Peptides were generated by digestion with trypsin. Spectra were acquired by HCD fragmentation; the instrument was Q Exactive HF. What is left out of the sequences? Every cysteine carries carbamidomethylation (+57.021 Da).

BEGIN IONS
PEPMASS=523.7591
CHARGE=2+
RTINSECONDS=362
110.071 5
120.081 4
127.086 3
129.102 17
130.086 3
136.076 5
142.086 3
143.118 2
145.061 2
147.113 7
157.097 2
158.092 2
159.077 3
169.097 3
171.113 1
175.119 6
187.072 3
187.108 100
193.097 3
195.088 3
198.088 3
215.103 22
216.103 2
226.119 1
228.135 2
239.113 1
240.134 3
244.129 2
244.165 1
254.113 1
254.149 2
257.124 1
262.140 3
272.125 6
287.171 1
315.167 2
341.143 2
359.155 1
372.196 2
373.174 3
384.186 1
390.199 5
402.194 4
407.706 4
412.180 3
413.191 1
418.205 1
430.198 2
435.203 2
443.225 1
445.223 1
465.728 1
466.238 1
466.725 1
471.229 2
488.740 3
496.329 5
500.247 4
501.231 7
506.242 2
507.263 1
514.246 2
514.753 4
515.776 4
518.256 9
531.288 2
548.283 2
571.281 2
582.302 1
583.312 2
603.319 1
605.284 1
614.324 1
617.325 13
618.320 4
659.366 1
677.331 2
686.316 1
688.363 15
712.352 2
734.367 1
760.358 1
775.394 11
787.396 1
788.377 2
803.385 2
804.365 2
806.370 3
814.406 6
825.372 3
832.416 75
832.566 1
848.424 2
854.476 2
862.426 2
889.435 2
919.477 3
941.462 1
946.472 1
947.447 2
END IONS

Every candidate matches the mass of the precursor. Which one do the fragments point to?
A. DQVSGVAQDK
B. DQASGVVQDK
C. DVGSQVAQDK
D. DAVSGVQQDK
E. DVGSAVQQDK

Choice E (DVGSAVQQDK). Tally of matched b and y ions: 6 for A, 4 for B, 10 for C, 9 for D and 12 for E.

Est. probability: 99%
Marked peaks: y1 = 147.11; y2 = 262.14; y3 = 390.20; y4 = 518.26; y5 = 617.33; y6 = 688.36; y7 = 775.39; y8 = 832.42; b2 = 215.10; b3 = 272.13; b4 = 359.16; b5 = 430.20; y1-H2O = 129.10; y1-NH3 = 130.09; y3-NH3 = 373.17; y4-H2O = 500.25; y4-NH3 = 501.23; y8-H2O = 814.41; y8-H2O 2+ = 407.71; b3-H2O = 254.11; b4-H2O = 341.14; b5-H2O = 412.18; a2 = 187.11; a3 = 244.13; precursor-H2O 2+ = 514.75; internal AV-CO = 143.12; internal GS = 145.06; internal VG = 157.10; internal SA = 159.08; internal AV = 171.11; internal VQ = 228.14; internal QQ = 257.12; internal VGSA = 315.17